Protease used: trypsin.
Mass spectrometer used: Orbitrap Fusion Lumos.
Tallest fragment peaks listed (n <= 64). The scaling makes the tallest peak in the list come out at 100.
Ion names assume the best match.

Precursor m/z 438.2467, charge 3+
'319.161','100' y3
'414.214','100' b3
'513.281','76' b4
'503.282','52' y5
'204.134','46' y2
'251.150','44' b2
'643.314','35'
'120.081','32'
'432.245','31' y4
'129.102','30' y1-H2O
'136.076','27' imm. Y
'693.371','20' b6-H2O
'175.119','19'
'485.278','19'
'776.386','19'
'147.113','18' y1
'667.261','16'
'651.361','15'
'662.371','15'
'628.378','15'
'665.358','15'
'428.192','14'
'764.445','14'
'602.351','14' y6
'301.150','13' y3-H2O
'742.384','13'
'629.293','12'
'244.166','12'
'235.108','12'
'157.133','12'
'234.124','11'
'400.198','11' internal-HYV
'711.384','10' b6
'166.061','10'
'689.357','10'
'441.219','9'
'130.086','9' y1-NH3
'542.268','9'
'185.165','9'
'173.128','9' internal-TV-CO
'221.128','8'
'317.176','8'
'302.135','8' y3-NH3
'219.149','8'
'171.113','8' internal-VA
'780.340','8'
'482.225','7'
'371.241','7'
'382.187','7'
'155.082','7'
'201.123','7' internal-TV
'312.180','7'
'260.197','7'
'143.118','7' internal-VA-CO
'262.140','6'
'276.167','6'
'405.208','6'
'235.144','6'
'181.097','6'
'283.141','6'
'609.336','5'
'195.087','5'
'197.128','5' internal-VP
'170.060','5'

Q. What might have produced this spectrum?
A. IHYVPTVAIN(deam)GK
Reliability: 0.99